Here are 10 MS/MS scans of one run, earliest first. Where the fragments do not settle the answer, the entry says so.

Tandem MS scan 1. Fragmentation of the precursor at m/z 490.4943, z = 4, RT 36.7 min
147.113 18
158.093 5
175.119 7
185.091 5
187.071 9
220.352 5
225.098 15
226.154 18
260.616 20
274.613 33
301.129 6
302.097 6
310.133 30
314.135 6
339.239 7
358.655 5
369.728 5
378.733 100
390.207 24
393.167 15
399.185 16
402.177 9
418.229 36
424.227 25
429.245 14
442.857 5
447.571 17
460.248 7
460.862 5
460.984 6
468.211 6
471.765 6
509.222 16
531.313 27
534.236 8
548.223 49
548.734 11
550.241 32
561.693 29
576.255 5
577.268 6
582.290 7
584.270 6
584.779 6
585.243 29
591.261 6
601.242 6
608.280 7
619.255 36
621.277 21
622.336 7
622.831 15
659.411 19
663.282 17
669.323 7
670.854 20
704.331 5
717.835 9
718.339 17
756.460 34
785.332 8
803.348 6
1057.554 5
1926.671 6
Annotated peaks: 147.113 y1; 185.091 internal-PS; 187.071 internal-GE; 225.098 b2; 226.154 internal-PK; 274.613 b5++; 301.129 b6-H2O++; 302.097 internal-DAD; 310.133 b6++; 339.239 internal-PKL; 358.655 b7++; 369.728 y7-H2O++; 378.733 y7++; 393.167 b8-H2O++; 399.185 internal-PSVD; 402.177 b8++; 418.229 y4; 447.571 y13+++; 471.765 y9++; 509.222 b10++; 531.313 y5; 548.223 b5; 591.261 a6; 601.242 b6-H2O; 619.255 b6; 622.336 y12++; 659.411 y6; 670.854 y13++; 756.460 y7; 785.332 b8-H2O; 803.348 b8; 1057.554 y10
Candidate peptides:
- HSHGEAPSVDADPKLPSSK - firm, 99%

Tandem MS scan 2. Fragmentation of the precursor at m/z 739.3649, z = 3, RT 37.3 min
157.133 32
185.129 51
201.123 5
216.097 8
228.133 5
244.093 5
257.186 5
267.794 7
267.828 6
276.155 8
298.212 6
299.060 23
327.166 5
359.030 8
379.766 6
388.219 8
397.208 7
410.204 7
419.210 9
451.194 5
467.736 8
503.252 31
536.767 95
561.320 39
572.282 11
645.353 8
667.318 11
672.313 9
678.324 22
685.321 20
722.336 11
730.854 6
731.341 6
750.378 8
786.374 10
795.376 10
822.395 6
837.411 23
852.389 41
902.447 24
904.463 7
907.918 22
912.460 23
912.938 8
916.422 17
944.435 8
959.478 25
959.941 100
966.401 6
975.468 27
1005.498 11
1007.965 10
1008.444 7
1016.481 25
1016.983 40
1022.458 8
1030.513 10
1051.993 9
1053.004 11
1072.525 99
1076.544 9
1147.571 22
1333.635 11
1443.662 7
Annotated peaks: 157.133 a2; 185.129 b2; 216.097 internal-SGA; 276.155 y2; 298.212 b3; 327.166 internal-AGPT; 722.336 y15-H2O++; 731.341 y15++; 786.374 y16-H2O++; 795.376 y16++; 852.389 y17++; 902.447 y8; 907.918 y18-NH3++; 916.422 y18++; 959.478 y9; 959.941 y19++; 1007.965 y20-NH3++; 1016.481 y20++; 1016.983 y20++ isotope; 1030.513 y10; 1051.993 y21++; 1443.662 y15-H2O
Candidate peptides:
- LALSQNQQ[Deamidated]SSGAAGPTGKNEEK - tentative, 45%
- LALSQNQ[Deamidated]QSSGAAGPTGKNEEK - tentative, 40%
- LALSQN[Deamidated]QQSSGAAGPTGKNEEK - speculative, 10%

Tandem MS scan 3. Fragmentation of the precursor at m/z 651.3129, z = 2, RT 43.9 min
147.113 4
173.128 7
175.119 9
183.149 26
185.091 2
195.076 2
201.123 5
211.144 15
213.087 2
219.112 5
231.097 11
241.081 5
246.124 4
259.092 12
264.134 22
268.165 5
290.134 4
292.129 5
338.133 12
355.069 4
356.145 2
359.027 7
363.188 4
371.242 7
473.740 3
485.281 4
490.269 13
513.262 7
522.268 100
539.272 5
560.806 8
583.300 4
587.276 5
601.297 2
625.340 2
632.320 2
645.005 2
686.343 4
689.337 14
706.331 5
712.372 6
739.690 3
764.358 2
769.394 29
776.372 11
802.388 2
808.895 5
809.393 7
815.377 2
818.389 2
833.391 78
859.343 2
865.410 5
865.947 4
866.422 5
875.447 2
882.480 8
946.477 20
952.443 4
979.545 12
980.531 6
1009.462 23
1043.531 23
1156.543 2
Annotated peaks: 175.119 y1; 183.149 internal-PL-CO; 211.144 internal-PL; 231.097 a2; 241.081 b2-H2O; 259.092 b2; 268.165 internal-PLG; 338.133 b3-H2O; 356.145 b3; 371.242 y3; 473.740 y9++; 485.281 y4; 490.269 y10-CH4SO++; 513.262 y10-H2O++; 522.268 y10++; 625.340 y6-CH4SO; 632.320 y5; 689.337 y6; 712.372 y7-CH4SO; 769.394 y8-CH4SO; 776.372 y7; 815.377 y8-H2O; 833.391 y8; 882.480 y9-CH4SO; 946.477 y9; 1043.531 y10
Candidate peptides:
- EEPLGSGM[Oxidation]NPVR - firm, 99%

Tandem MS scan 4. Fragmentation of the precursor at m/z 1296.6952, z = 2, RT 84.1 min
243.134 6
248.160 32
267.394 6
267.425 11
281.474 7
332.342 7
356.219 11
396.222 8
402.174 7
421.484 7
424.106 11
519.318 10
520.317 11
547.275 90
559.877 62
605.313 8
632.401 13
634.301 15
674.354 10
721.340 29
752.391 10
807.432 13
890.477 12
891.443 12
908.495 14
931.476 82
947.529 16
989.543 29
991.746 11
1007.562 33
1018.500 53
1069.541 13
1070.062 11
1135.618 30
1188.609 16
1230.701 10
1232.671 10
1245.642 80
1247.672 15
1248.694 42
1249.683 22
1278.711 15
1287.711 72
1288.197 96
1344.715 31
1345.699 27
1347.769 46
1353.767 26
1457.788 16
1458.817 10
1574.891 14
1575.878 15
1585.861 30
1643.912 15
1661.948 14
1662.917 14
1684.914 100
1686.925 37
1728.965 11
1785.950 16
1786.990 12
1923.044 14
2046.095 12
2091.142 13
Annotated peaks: 243.134 b2; 248.160 y2; 356.219 b3; 547.275 y5; 634.301 y6; 721.340 y7; 807.432 b7; 890.477 b8-H2O; 891.443 b8-NH3; 908.495 b8; 931.476 y9; 989.543 b9-H2O; 1007.562 b9; 1018.500 y10; 1069.541 y21++; 1135.618 b10; 1188.609 y12; 1230.701 b11-H2O; 1245.642 y13; 1248.694 b11; 1287.711 parent-H2O++; 1288.197 parent-NH3++; 1344.715 y14; 1347.769 b12; 1457.788 y15; 1574.891 b15; 1585.861 y16; 1643.912 b16-H2O; 1661.948 b16; 1684.914 y17; 1785.950 y18; 1923.044 y19; 2046.095 b20
Candidate peptides:
- ELLVSQHTVQLVGGLSPLSSPSDTK - firm, 99%

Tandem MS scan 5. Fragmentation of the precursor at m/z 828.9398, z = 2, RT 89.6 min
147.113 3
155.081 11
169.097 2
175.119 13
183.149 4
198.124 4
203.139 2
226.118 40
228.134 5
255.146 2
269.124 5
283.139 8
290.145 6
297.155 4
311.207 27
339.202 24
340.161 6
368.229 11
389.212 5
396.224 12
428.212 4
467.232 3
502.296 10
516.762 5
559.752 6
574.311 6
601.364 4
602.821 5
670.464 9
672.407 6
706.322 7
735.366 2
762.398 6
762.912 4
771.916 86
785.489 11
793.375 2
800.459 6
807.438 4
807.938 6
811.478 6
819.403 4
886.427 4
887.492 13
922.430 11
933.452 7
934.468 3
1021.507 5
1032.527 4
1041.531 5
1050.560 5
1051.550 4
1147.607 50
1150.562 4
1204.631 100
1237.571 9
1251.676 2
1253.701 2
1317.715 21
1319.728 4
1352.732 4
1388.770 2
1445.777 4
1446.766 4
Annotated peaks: 155.081 internal-PG; 175.119 y1; 226.118 internal-PGA; 269.124 b3; 290.145 y2; 339.202 internal-PGAI; 340.161 b4; 389.212 y3; 396.224 internal-PGAIG; 502.296 y4; 574.311 y10++; 601.364 y5; 602.821 y11++; 672.407 y6; 762.912 y15-H2O++; 771.916 y15++; 800.459 y7; 887.492 y8; 1050.560 y9; 1147.607 y10; 1204.631 y11; 1317.715 y12; 1388.770 y13; 1445.777 y14
Candidate peptides:
- [Carbamyl]-APGAIGPYSQAVLVDR - firm, 99%

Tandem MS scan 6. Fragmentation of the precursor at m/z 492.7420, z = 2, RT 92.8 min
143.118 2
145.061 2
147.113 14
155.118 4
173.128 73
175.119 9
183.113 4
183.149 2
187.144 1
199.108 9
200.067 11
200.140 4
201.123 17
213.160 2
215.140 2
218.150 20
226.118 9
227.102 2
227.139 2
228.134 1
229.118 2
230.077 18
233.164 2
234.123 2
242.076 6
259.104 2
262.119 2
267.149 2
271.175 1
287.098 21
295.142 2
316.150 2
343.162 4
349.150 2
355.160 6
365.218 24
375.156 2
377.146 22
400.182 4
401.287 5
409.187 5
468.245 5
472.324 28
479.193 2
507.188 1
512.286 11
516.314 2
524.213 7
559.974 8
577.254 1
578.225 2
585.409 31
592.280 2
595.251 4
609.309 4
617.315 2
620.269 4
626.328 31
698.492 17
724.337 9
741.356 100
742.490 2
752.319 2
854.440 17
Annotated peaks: 147.113 y1; 200.140 y2-H2O; 201.123 y2-NH3; 218.150 y2; 226.118 b2-H2O; 229.118 internal-LD; 230.077 internal-DN; 234.123 internal-NF-CO; 262.119 internal-NF; 267.149 internal-FF-CO; 295.142 internal-FF; 343.162 internal-LDN; 365.218 y3; 377.146 internal-DNF; 409.187 internal-NFF; 512.286 y4; 524.213 internal-DNFF; 609.309 y5-NH3; 620.269 b5; 626.328 y5; 724.337 y6-NH3; 741.356 y6; 854.440 y7
Candidate peptides:
- [Carbamyl]-SLDNFFAK - firm, 99%

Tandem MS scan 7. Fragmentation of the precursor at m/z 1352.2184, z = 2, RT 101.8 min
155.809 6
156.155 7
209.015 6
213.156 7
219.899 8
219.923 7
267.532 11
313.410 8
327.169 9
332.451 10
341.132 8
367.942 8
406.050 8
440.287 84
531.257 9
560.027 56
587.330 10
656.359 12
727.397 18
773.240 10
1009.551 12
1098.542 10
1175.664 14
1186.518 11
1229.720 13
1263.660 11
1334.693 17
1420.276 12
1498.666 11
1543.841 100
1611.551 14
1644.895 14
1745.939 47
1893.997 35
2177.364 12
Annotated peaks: 327.169 internal-PTQ; 440.287 y4; 656.359 y6; 727.397 y7; 1543.841 y15; 1644.895 y16; 1745.939 y17
Candidate peptides:
- LLEAGPTQFTTPLASFTTVASEPPVK selected as M+1 - tentative, 60%

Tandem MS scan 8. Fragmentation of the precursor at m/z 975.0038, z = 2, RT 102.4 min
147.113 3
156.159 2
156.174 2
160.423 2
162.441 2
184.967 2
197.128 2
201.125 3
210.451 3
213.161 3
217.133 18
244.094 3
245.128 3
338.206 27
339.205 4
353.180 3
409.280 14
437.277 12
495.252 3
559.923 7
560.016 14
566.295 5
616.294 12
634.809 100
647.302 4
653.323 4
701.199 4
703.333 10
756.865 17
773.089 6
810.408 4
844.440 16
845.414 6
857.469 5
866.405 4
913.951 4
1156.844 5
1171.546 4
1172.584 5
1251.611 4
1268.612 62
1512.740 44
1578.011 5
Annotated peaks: 147.113 y1; 197.128 a2; 213.161 internal-LV; 217.133 internal-PF-CO; 245.128 internal-PF; 338.206 b3; 409.280 a4; 437.277 b4; 566.295 internal-PPQTAA; 616.294 y5; 634.809 y12++; 703.333 y6; 756.865 y14++; 845.414 y8; 1171.546 y11; 1268.612 y12; 1512.740 y14
Candidate peptides:
- [Gln->pyro-Glu]-QILVPFPPQTAASPDEQK - good, 90%

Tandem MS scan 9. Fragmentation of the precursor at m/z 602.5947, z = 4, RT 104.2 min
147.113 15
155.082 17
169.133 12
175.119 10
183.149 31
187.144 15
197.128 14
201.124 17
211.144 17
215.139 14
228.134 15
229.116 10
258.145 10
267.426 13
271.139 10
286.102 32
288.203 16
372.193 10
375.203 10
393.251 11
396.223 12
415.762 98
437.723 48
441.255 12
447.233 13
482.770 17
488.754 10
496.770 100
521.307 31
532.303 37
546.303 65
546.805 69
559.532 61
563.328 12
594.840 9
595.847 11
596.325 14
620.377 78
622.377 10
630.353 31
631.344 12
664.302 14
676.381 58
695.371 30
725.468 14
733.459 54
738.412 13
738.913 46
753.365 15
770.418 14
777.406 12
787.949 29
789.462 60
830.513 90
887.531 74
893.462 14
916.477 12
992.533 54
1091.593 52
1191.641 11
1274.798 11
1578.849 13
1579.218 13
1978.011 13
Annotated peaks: 147.113 y1; 155.082 internal-GP; 169.133 a2; 183.149 internal-PI-CO; 197.128 b2; 211.144 internal-PI; 228.134 internal-QV; 271.139 internal-VGN; 375.203 internal-VQF; 393.251 y3; 415.762 y7++; 496.770 b9++; 521.307 y4; 546.303 b10++; 546.805 b10++ isotope; 620.377 y5; 630.353 b12-H2O++; 733.459 y6; 830.513 y7; 887.531 y8; 992.533 b9; 1091.593 b10
Candidate peptides:
- VPFIHVGNQVVSELGPIVQFVK selected as M+1 - good, 90%

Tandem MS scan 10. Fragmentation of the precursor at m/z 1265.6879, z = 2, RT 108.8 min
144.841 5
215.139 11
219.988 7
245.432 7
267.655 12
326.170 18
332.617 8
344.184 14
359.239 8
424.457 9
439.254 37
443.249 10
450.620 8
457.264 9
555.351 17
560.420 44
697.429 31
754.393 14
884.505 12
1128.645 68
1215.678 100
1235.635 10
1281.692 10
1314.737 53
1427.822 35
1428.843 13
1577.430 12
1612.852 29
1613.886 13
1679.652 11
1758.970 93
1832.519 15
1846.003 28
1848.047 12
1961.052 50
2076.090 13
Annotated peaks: 215.139 a2; 326.170 b3-H2O; 344.184 b3; 359.239 y3; 439.254 b4-H2O; 443.249 internal-TIID; 457.264 b4; 754.393 b7-H2O; 1128.645 y11; 1215.678 y12; 1314.737 y13; 1427.822 y14; 1612.852 b15; 1758.970 y17; 1846.003 y18; 1961.052 y19
Candidate peptides:
- Q[Deamidated]ITIIDSPSFIVSPLNSSSALALR - good, 90%

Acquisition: The sample is from Homo sapiens. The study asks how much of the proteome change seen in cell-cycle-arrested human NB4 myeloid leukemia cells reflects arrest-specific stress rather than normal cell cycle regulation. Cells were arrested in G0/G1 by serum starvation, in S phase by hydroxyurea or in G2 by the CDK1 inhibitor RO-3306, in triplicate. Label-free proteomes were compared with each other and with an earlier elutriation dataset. Experimental condition: strain: NB4; material: cells; medium: RPMI-1640; method: label-free nanoLC-MS/MS, Q Exactive, Top10 HCD. Digestion protease: trypsin. Fragmentation = HCD.